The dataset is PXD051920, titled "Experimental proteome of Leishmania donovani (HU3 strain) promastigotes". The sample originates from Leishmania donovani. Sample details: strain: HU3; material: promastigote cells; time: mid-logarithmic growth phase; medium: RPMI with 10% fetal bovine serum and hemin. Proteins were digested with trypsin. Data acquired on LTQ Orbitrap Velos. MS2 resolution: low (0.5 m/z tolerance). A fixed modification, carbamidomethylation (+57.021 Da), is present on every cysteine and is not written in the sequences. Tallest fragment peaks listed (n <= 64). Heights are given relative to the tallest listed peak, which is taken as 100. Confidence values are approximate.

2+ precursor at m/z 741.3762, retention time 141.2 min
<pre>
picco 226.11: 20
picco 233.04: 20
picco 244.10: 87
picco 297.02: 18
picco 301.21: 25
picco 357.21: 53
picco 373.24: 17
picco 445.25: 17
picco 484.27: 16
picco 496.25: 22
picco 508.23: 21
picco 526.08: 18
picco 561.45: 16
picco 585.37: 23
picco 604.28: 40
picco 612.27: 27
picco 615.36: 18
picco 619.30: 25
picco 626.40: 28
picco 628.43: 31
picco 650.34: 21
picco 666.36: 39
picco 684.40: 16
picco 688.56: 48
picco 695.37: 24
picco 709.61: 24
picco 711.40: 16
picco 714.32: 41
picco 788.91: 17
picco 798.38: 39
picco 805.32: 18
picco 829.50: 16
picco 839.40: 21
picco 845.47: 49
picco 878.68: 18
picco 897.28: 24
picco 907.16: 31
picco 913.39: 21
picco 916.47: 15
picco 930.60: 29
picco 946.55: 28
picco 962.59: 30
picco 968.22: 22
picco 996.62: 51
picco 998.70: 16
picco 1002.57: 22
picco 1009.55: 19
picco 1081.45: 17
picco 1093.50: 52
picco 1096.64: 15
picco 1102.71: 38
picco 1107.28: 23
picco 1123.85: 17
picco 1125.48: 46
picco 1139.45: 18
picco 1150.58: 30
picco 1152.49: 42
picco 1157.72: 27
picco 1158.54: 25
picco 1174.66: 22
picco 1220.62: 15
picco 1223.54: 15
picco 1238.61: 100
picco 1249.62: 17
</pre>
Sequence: YPAGFM(+15.99)DVVEIPK
Certainty: very high, 99%
PTMs: oxidation on M6 | Molecular formula: C69H104N14O20S | Mass error: +7.2 ppm | Share of listed intensity explained: 35% | Bond coverage: 8 of 12 | Observed mass: 1480.738 Da | Order not fixed by the main ion series: Y1-A3, M6-D7, P12-K13
Ions assigned:
1238.61 b11
244.10 y2
357.21 y3
1093.50 y9
996.62 b9
1125.48 b10
798.38 b7
1150.58 y10
946.55 y8
897.28 b8
585.37 y5
508.23 a5
233.04 a2
226.11 y2-H2O
684.40 y6
1220.62 b11-H2O